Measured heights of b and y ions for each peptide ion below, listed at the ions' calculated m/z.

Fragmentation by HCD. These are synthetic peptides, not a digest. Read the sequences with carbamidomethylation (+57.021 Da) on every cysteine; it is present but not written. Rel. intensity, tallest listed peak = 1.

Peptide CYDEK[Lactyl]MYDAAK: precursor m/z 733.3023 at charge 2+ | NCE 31
<pre>
- 1142.503 [1.000] y9
- 698.318 [0.731] y6
- 567.277 [0.616] y5
- 289.187 [0.547] y3
- 404.214 [0.543] y4
- 1027.476 [0.441] y8
- 147.113 [0.439] y1
- 898.434 [0.424] y7
- 218.150 [0.395] y2
- 1305.567 [0.108] y10
- 449.721 [0.073] y7(2+)
- 653.287 [0.037] y10(2+)
- 324.101 [0.004] b2
- 384.647 [0.001] b5(2+)
</pre>

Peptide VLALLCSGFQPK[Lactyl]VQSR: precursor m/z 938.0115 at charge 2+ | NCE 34
<pre>
- 786.447 [1.000] y6
- 284.197 [0.779] b3
- 1205.627 [0.636] y10
- 213.160 [0.526] b2
- 1118.595 [0.404] y9
- 175.119 [0.312] y1
- 397.281 [0.272] b4
- 390.210 [0.245] y3
- 914.505 [0.222] y7
- 1061.574 [0.177] y8
- 531.291 [0.130] y8(2+)
- 489.278 [0.117] y4
- 262.151 [0.105] y2
- 510.365 [0.040] b5
- 689.394 [0.037] y5
</pre>

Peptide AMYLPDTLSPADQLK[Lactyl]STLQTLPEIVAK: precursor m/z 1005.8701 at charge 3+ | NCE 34
<pre>
- 656.398 [1.000] y6
- 366.148 [0.716] b3
- 203.085 [0.376] b2
- 317.218 [0.248] y3
- 998.588 [0.226] y9
- 870.529 [0.214] y8
- 147.113 [0.212] y1
- 792.360 [0.159] b7
</pre>

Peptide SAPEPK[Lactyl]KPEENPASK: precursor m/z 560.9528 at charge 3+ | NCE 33
<pre>
- 648.843 [1.000] y11(2+)
- 871.416 [0.368] y8
- 147.113 [0.114] y1
- 761.891 [0.113] y13(2+)
- 999.511 [0.103] y9
- 159.076 [0.101] b2
- 402.235 [0.088] y4
- 234.145 [0.085] y2
- 436.211 [0.073] y8(2+)
- 713.365 [0.053] y12(2+)
- 645.320 [0.052] y6
- 774.363 [0.045] y7
- 1296.679 [0.038] y11
- 600.317 [0.036] y10(2+)
- 516.278 [0.027] y5
- 256.129 [0.015] b3
- 305.182 [0.009] y3
- 385.172 [0.008] b4
</pre>

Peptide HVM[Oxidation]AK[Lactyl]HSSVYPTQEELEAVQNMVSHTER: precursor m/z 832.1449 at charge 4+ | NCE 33
<pre>
- 1101.511 [1.000] y9
- 973.452 [0.780] y8
- 629.300 [0.752] y5
- 906.915 [0.622] b15(2+)
- 728.369 [0.619] y6
- 1049.497 [0.563] y18(2+)
- 1271.616 [0.558] y11
- 1228.578 [0.556] b10
- 1200.579 [0.528] y10
- 614.793 [0.445] b10(2+)
- 483.727 [0.431] b8(2+)
- 175.119 [0.362] y1
- 533.261 [0.354] b9(2+)
- 859.409 [0.325] y7
- 600.793 [0.323] y10(2+)
- 842.393 [0.318] b14(2+)
- 440.211 [0.313] b7(2+)
- 237.135 [0.304] b2
- 974.457 [0.286] b25(3+)
- 542.268 [0.273] y4
- 1065.515 [0.269] b9
- 1400.659 [0.268] y12
- 396.695 [0.261] b6(2+)
- 1063.497 [0.254] b18(2+)
- 1063.504 [0.254] y27(3+)
- 1131.029 [0.252] y19(2+)
- 655.323 [0.200] b5
- 777.872 [0.196] b13(2+)
- 1027.978 [0.174] b17(2+)
- 963.457 [0.152] b16(2+)
- 792.382 [0.138] b6
- 713.843 [0.132] b12(2+)
- 405.209 [0.117] y3
- 1000.971 [0.117] y17(2+)
- 886.418 [0.115] y15(2+)
- 1513.743 [0.112] y13
- 1642.785 [0.087] y14
- 757.375 [0.085] y13(2+)
- 950.447 [0.085] y16(2+)
- 636.312 [0.085] y11(2+)
- 754.355 [0.078] y19(3+)
- 966.446 [0.076] b8
- 700.000 [0.073] y18(3+)
- 1771.828 [0.072] y15
- 604.946 [0.070] b15(3+)
- 551.259 [0.065] y9(2+)
- 271.638 [0.063] y4(2+)
- 879.414 [0.061] b7
- 304.162 [0.059] y2
- 700.833 [0.053] y12(2+)
- 364.688 [0.051] y6(2+)
- 455.207 [0.051] b4
- 561.931 [0.048] b14(3+)
- 1299.602 [0.048] b22(2+)
- 315.154 [0.038] y5(2+)
</pre>

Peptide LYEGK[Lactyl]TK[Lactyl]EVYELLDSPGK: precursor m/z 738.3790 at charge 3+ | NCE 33
<pre>
- 301.187 [1.000] y3
- 1021.520 [0.793] y9
- 616.330 [0.635] y6
- 388.219 [0.629] y4
- 729.414 [0.604] y7
- 503.246 [0.550] y5
- 858.457 [0.484] y8
- 1093.541 [0.325] b8
- 277.155 [0.281] b2
- 147.113 [0.279] y1
- 1192.610 [0.193] b9
- 1120.589 [0.177] y10
- 204.134 [0.177] y2
- 663.335 [0.176] b5
- 406.197 [0.153] b3
- 1249.631 [0.123] y11
- 964.499 [0.116] b7
- 764.383 [0.081] b6
- 463.219 [0.054] b4
- 482.753 [0.048] b7(2+)
- 799.403 [0.045] b12(2+)
</pre>

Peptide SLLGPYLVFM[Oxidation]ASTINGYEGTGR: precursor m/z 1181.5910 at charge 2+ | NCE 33
<pre>
- 1225.581 [1.000] y12
- 1154.544 [0.837] y11
- 853.380 [0.688] y8
- 390.210 [0.605] y4
- 1519.685 [0.557] y14
- 201.123 [0.416] b2
- 739.337 [0.350] y7
- 1067.512 [0.344] y10
- 1618.753 [0.338] y15
- 966.464 [0.324] y9
- 1372.616 [0.277] y13
- 519.252 [0.266] y5
- 175.119 [0.191] y1
- 314.207 [0.146] b3
- 631.345 [0.146] b6
- 682.315 [0.119] y6
- 1731.837 [0.115] y16
- 232.140 [0.108] y2
- 744.429 [0.084] b7
- 371.229 [0.071] b4
- 1623.845 [0.063] b15
- 333.188 [0.046] y3
</pre>

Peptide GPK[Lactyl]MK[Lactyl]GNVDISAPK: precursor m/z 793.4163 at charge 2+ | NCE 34
<pre>
- 355.198 [1.000] b3
- 244.166 [0.516] y2
- 900.479 [0.380] y9
- 1100.595 [0.311] y10
- 1231.635 [0.289] y11
- 402.235 [0.181] y4
- 515.319 [0.127] y5
- 147.113 [0.121] y1
- 686.354 [0.120] b5
- 315.203 [0.116] y3
- 486.238 [0.103] b4
- 630.346 [0.084] y6
- 1431.751 [0.083] y12
- 729.414 [0.078] y7
- 155.081 [0.066] b2
- 1071.514 [0.061] b9
- 764.906 [0.050] y13(2+)
- 857.419 [0.036] b7
- 716.379 [0.031] y12(2+)
</pre>